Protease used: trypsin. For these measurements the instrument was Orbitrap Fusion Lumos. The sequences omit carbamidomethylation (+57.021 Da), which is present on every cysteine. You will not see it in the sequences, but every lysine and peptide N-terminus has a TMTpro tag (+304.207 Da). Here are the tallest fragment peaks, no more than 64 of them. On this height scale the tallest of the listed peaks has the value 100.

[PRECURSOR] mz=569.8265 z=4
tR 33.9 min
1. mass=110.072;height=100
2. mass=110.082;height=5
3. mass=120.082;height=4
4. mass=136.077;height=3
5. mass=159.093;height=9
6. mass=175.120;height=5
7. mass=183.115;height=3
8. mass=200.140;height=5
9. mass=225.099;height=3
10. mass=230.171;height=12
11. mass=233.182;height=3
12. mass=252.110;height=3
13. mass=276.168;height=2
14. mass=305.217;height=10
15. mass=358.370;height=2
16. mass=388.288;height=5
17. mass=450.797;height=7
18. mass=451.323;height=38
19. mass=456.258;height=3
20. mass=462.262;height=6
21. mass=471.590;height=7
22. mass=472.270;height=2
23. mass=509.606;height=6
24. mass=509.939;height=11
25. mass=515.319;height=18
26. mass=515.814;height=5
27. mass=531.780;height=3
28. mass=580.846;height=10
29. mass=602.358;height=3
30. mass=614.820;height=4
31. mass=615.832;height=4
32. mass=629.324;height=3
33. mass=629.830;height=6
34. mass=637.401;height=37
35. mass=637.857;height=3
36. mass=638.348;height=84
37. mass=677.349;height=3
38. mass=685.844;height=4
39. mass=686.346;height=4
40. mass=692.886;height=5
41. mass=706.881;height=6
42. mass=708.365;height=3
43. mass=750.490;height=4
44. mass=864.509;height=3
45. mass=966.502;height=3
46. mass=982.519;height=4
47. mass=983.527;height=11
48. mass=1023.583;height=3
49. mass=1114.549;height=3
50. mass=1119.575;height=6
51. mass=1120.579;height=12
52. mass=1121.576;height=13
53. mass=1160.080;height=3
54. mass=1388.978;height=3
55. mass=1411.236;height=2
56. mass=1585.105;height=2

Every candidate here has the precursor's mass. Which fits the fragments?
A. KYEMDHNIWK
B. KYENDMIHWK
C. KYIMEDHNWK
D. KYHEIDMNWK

(A)
Matched fragment ions of the b and y series: 10 for A, 4 for B, 3 for C and 3 for D.

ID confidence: 99%
Fragment matches: 110.07 imm H, 136.08 imm Y, 159.09 imm W, 252.11 internal HN, 305.22 tag ion, 450.80 b2^2, 451.32 y1, 471.59 b6^3, 509.61 b7^3, 509.94 b7^3 13C, 515.32 b3^2, 580.85 b4^2, 629.83 b5-17^2, 637.40 y2, 638.35 b5^2, 706.88 b6^2, 750.49 y3